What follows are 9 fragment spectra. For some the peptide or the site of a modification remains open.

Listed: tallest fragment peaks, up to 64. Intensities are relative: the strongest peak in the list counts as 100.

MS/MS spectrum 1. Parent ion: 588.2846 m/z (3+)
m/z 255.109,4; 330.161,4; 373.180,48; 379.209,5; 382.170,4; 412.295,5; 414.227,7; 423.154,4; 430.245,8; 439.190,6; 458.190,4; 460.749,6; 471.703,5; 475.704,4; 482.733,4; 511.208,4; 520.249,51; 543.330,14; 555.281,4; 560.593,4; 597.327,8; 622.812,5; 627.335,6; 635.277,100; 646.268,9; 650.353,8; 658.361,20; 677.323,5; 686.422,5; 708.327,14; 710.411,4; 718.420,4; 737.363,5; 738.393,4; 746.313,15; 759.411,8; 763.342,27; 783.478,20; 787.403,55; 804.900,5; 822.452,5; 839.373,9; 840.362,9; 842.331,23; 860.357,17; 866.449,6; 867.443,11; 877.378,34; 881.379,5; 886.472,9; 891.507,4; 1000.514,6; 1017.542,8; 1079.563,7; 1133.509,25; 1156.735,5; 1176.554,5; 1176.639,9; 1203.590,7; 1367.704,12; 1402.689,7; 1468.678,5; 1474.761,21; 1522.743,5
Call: MKGLIDEVNQDFTN(-nh3)R
Assignment confidence: favoured, 75%
Other candidates: anything else (outside chance, 25%)
Observed mass: 1761.832 Da
Fragment assignments: y2-NH3 = 255.109, y3 = 373.180, y6++ = 382.170, b4 = 430.245, y7++ = 439.190, int. DEVN = 458.190, y4 = 520.249, b5 = 543.330, y5 = 635.277, b6 = 658.361, b13-H2O++ = 737.363, y6-NH3 = 746.313, y6 = 763.342, b7 = 787.403, y7-NH3 = 860.357, y7 = 877.378, b8 = 886.472, b9 = 1000.514

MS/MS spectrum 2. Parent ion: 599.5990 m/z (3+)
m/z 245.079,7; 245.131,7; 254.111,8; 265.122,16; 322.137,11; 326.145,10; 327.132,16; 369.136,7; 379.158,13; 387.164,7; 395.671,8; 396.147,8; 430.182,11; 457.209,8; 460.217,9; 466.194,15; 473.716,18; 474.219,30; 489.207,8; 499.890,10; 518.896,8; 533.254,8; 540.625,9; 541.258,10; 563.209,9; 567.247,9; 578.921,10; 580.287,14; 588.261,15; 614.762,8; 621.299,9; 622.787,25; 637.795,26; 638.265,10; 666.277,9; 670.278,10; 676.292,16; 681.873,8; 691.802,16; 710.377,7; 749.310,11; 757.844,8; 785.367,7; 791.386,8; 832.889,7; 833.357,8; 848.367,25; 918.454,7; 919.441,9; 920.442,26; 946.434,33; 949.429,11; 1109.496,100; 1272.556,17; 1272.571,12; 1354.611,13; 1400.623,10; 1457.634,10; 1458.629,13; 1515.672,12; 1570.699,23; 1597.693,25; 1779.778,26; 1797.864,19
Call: C(cam)HAGHLNGVYYQGGTY
Assignment confidence: secure, 99%
Other candidates: nothing close
Bond coverage: 10 of 15
Observed mass: 1795.775 Da
Fragment assignments: y2-H2O = 265.122, y3-H2O = 322.137, int. YY = 327.132, b3 = 369.136, y4-H2O = 379.158, b7-NH3++ = 387.164, b7++ = 395.671, b9++ = 473.716, b5 = 563.209, y6-H2O = 670.278, b6 = 676.292, b12-H2O++ = 691.802, b14-NH3++ = 749.310, b14++ = 757.844, y7-H2O = 833.357, b9 = 946.434, b10 = 1109.496, b11 = 1272.556, y12-NH3 = 1354.611, b12 = 1400.623, b13 = 1457.634, b13 iso1 = 1458.629, b15-H2O = 1597.693

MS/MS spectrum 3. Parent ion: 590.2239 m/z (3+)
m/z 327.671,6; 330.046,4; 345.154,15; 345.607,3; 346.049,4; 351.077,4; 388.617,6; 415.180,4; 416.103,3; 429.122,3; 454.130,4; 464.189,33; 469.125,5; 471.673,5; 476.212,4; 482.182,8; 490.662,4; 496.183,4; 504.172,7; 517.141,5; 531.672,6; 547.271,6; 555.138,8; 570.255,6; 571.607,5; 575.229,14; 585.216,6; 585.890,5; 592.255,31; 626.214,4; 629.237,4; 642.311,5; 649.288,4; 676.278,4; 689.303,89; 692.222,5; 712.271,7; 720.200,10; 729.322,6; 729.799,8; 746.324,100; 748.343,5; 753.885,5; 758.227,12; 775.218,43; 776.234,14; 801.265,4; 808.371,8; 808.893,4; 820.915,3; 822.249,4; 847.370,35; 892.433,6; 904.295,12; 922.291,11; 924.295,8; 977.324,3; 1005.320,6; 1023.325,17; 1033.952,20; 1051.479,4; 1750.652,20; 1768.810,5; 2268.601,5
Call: C(cys)AC(cam)TYGFTGPQC(cam)ER
Assignment confidence: probable, 85%
Other candidates: anything else (outside chance, 15%)
Bond coverage: 8 of 13
Observed mass: 1767.650 Da
Fragment assignments: y5++ = 345.154, y7-H2O++ = 415.180, y3 = 464.189, int. AC(cam)TY = 496.183, b4 = 555.138, y4-NH3 = 575.229, y4 = 592.255, y11-H2O++ = 649.288, y5 = 689.303, y12-NH3++ = 729.799, y6 = 746.324, b6 = 775.218, y7 = 847.370, b7-H2O = 904.295, b7 = 922.291, b8-H2O = 1005.320, b8 = 1023.325, y9 = 1051.479

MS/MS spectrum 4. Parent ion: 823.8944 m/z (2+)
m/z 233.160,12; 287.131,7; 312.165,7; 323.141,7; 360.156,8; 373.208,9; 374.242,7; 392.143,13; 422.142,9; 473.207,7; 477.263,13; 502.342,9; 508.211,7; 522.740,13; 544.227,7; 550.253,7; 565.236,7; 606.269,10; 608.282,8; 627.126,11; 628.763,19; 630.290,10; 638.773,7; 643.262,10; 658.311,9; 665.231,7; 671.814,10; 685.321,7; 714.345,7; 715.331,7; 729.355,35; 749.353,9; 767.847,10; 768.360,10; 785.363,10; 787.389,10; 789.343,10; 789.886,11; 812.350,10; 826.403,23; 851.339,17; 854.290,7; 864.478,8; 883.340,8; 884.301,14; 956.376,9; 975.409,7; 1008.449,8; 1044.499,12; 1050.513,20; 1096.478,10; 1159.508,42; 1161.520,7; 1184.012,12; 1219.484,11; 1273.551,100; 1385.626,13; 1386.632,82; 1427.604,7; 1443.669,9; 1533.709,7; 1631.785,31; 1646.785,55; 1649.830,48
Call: IFINN(deam)EWHDSVSGK
Assignment confidence: probable, 90%
Other candidates: IFIN(deam)NEWHDSVSGK (outside chance, 5%)
These differ only in where the modification sits.
Bond coverage: 8 of 13
Observed mass: 1645.774 Da
Fragment assignments (first sequence): a2 = 233.160, y4-NH3 = 373.208, b3 = 374.242, y5 = 477.263, y9++ = 522.740, y11-NH3++ = 628.763, b6-H2O = 714.345, b6-NH3 = 715.331, y7 = 729.355, y10 = 1159.508, y11 = 1273.551, y12 = 1386.632, b12 = 1443.669, y13 = 1533.709, precursor = 1646.785

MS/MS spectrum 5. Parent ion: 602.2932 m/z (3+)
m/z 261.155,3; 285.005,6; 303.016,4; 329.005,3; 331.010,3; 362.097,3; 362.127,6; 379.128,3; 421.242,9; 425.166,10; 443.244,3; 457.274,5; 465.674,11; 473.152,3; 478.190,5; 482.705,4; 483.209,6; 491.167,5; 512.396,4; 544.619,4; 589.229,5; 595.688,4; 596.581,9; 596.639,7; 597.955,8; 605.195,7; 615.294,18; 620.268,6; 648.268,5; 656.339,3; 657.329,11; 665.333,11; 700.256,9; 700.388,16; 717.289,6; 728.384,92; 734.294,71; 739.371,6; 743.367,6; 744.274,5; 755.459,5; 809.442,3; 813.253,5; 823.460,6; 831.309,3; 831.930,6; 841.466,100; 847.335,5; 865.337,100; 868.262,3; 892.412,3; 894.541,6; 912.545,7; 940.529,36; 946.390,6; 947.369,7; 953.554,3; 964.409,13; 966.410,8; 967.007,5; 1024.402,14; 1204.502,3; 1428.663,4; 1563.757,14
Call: KLEDEILVMDDQN(deam)NK
Assignment confidence: uncertain, 50%
Other candidates: KLEDEILVMDDQ(deam)NNK (outside chance, 30%); KLEDEILVMDDQNN(deam)K (outside chance, 10%); anything else (outside chance, 10%)
These differ only in where the modification sits.
Observed mass: 1803.858 Da
Fragment assignments (first sequence): y2 = 261.155, b7++ = 421.242, y8++ = 482.705, b5 = 615.294, a6 = 700.388, b6 = 728.384, y6 = 734.294, b7-H2O = 823.460, b7 = 841.466, y7-H2O = 847.335, y7 = 865.337, a8 = 912.545, b8 = 940.529, y8-H2O = 946.390, y8-NH3 = 947.369, y8 = 964.409

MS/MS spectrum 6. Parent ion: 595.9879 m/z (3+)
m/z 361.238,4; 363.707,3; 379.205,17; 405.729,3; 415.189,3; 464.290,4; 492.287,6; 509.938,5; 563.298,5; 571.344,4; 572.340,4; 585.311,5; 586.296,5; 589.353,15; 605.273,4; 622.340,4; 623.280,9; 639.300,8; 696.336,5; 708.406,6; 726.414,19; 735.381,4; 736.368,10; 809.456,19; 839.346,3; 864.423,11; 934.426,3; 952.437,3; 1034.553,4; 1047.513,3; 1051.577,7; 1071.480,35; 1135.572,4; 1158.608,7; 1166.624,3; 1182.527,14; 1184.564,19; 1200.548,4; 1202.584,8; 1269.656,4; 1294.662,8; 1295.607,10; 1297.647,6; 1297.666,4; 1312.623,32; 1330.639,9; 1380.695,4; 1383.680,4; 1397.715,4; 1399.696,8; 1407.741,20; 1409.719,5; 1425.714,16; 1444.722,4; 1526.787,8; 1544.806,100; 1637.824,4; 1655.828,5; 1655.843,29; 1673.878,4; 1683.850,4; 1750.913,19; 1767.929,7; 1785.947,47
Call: LQHLENELT(-h2o)HDIITK
Assignment confidence: probable, 90%
Other candidates: nothing close
Bond coverage: 10 of 14
Observed mass: 1784.942 Da
Fragment assignments: y3 = 361.238, y6++ = 363.707, b3 = 379.205, b4 = 492.287, y5-H2O = 571.344, y5-NH3 = 572.340, y5 = 589.353, y6-H2O = 708.406, y6 = 726.414, b6 = 735.381, y7 = 809.456, b7 = 864.423, y9-NH3 = 1034.553, y9 = 1051.577, y11 = 1294.662, b11-NH3 = 1295.607, b11 = 1312.623, a12 = 1397.715, y12 = 1407.741, b12 = 1425.714, y13-H2O = 1526.787, y13 = 1544.806, y14-NH3 = 1655.843, precursor = 1785.947

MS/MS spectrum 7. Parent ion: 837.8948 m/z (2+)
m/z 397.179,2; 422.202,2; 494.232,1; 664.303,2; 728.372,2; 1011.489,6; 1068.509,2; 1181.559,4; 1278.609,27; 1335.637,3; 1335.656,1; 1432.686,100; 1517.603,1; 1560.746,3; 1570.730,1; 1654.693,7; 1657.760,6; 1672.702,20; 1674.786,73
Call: NQPGPP(ox)GP(ox)P(ox)GPP(ox)GSAGAR
Assignment confidence: outside chance, 35%
Other candidates: anything else (favoured, 65%)
Observed mass: 1673.775 Da
Fragment assignments: b4 = 397.179, int. PGPP(ox)G = 422.202, b5 = 494.232, b7 = 664.303, y8 = 728.372, y11 = 1011.489, y12 = 1068.509, y13 = 1181.559, y14 = 1278.609, y15 = 1335.637, y16 = 1432.686, y17 = 1560.746, precursor = 1674.786

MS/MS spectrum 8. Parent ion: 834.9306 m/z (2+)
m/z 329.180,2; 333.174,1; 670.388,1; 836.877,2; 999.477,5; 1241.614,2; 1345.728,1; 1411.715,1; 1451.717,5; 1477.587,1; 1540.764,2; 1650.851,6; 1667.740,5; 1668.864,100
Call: TGVAVNKPAEFTVDAK plus a sodium ion in place of a proton (+21.982 Da), site not determined
Assignment confidence: uncertain, 40%
Other candidates: anything else (uncertain, 60%)
Observed mass: 1667.847 Da
Fragment assignments: b4 = 329.180, y3 = 333.174, b7 = 670.388, y9 = 999.477, y11 = 1241.614, y13 = 1411.715, b14 = 1451.717, precursor = 1668.864

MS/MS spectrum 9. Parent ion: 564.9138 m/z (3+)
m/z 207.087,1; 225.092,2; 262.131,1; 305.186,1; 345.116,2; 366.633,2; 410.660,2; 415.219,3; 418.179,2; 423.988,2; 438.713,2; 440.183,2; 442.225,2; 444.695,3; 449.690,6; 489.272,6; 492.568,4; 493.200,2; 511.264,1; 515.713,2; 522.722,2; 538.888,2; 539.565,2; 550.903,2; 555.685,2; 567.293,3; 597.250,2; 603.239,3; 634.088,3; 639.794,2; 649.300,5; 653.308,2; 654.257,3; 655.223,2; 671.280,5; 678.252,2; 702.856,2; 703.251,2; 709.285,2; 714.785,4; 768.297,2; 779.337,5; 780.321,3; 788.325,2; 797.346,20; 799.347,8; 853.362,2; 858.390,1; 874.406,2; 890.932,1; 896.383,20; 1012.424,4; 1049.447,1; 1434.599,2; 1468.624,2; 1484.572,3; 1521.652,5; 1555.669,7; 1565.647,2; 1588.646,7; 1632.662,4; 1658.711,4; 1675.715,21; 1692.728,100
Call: none found
Observed mass: 1691.720 Da

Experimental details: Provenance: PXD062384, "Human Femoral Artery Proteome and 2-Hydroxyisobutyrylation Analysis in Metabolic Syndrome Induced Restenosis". Sample organism: Homo sapiens. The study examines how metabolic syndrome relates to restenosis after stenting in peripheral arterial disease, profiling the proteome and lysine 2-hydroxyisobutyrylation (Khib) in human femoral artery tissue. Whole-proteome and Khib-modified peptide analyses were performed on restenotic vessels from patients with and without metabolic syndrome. The peptides come from proteins digested with trypsin. What were the spectra measured on? timsTOF Pro. Peaks come from MaxQuant's processed lists, in which most multiply charged fragments are given as 1+.